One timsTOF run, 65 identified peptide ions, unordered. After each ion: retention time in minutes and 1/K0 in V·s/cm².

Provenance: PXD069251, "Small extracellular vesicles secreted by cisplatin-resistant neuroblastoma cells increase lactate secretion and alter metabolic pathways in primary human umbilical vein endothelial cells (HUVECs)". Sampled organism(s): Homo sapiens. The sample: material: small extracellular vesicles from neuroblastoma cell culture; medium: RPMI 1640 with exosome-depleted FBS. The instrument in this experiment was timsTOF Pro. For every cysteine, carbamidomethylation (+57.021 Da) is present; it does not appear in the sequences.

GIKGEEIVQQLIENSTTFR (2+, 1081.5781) RT 49.5 min; 1/K0 = 1.205
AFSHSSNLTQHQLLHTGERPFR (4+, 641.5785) RT 19.3 min; 1/K0 = 0.910
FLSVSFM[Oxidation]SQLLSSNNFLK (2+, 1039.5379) RT 52.3 min; 1/K0 = 1.198
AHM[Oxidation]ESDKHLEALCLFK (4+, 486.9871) RT 25.1 min; 1/K0 = 0.815
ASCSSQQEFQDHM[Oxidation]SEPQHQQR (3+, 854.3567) RT 9.8 min; 1/K0 = 0.932
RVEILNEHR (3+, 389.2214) RT 10.7 min; 1/K0 = 0.720
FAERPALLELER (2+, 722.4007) RT 30.8 min; 1/K0 = 1.009
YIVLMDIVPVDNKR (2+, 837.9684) RT 42.9 min; 1/K0 = 1.122
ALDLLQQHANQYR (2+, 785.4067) RT 24.5 min; 1/K0 = 1.052
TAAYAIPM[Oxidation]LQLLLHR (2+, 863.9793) RT 45.9 min; 1/K0 = 1.124
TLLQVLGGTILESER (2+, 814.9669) RT 53.4 min; 1/K0 = 1.063
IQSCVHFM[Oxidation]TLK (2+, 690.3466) RT 20.7 min; 1/K0 = 0.963
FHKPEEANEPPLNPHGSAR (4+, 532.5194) RT 12.7 min; 1/K0 = 0.878
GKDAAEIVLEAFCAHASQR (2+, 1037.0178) RT 40.3 min; 1/K0 = 1.265
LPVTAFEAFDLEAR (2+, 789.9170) RT 48.4 min; 1/K0 = 1.031
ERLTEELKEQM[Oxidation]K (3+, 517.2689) RT 13.0 min; 1/K0 = 0.787
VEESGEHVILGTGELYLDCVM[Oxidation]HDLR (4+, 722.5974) RT 45.5 min; 1/K0 = 0.972
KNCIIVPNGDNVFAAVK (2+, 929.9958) RT 34.6 min; 1/K0 = 1.124
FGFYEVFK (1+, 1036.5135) RT 42.3 min; 1/K0 = 1.204
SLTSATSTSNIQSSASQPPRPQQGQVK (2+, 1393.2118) RT 19.4 min; 1/K0 = 1.295
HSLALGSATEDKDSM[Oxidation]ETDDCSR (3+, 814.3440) RT 13.5 min; 1/K0 = 0.932
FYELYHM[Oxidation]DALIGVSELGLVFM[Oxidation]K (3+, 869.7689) RT 55.0 min; 1/K0 = 1.110
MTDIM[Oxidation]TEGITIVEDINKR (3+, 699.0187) RT 42.4 min; 1/K0 = 0.963
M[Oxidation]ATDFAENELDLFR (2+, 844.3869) RT 45.4 min; 1/K0 = 1.061
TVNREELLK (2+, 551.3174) RT 12.9 min; 1/K0 = 0.897
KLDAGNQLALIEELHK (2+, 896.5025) RT 33.0 min; 1/K0 = 1.133
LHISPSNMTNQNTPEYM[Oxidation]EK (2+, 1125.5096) RT 21.9 min; 1/K0 = 1.175
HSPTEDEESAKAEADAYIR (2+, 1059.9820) RT 21.9 min; 1/K0 = 1.148
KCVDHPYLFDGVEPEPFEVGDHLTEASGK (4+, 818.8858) RT 38.5 min; 1/K0 = 1.040
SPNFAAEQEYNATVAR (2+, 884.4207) RT 25.9 min; 1/K0 = 1.074
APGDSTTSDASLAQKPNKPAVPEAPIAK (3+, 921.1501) RT 22.2 min; 1/K0 = 1.023
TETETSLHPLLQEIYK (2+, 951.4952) RT 35.9 min; 1/K0 = 1.146
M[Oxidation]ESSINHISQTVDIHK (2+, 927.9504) RT 18.8 min; 1/K0 = 1.095
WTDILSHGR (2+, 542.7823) RT 21.3 min; 1/K0 = 0.880
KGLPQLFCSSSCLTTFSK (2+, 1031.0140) RT 38.7 min; 1/K0 = 1.175
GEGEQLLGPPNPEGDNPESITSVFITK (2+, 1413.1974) RT 49.2 min; 1/K0 = 1.361
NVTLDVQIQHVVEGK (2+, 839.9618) RT 34.3 min; 1/K0 = 1.118
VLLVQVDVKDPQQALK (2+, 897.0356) RT 35.2 min; 1/K0 = 1.176
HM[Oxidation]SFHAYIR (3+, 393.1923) RT 11.8 min; 1/K0 = 0.750
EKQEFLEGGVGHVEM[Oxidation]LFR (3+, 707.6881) RT 37.4 min; 1/K0 = 0.997
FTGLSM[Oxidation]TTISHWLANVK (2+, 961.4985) RT 44.2 min; 1/K0 = 1.262
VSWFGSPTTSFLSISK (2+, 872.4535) RT 49.8 min; 1/K0 = 1.119
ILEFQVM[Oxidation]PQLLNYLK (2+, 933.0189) RT 53.9 min; 1/K0 = 1.120
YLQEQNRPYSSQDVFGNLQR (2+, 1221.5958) RT 29.5 min; 1/K0 = 1.238
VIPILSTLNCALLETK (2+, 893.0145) RT 57.1 min; 1/K0 = 1.115
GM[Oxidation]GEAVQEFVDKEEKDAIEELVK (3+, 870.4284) RT 46.7 min; 1/K0 = 1.059
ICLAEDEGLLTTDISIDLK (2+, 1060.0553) RT 52.4 min; 1/K0 = 1.205
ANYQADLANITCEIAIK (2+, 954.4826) RT 44.6 min; 1/K0 = 1.131
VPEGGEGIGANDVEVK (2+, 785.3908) RT 22.8 min; 1/K0 = 1.066
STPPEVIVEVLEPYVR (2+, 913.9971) RT 57.0 min; 1/K0 = 1.110
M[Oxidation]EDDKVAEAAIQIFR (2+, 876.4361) RT 39.3 min; 1/K0 = 1.075
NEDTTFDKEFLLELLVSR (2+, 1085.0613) RT 54.8 min; 1/K0 = 1.223
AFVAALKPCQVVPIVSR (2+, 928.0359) RT 38.1 min; 1/K0 = 1.176
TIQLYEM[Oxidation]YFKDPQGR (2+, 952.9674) RT 33.7 min; 1/K0 = 1.170
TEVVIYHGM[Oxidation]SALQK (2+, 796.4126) RT 15.9 min; 1/K0 = 1.094
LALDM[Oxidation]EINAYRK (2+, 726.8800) RT 26.8 min; 1/K0 = 1.002
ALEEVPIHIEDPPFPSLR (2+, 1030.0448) RT 45.3 min; 1/K0 = 1.180
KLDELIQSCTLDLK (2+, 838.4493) RT 34.4 min; 1/K0 = 1.086
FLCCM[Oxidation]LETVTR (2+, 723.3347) RT 29.1 min; 1/K0 = 0.982
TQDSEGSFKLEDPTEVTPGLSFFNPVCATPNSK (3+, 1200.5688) RT 48.7 min; 1/K0 = 1.053
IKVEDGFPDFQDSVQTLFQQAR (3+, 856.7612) RT 51.5 min; 1/K0 = 0.964
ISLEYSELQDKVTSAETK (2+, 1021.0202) RT 31.8 min; 1/K0 = 1.186
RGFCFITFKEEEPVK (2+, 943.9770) RT 31.7 min; 1/K0 = 1.122
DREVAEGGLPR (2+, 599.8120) RT 13.8 min; 1/K0 = 0.886
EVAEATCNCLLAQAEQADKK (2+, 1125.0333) RT 28.8 min; 1/K0 = 1.262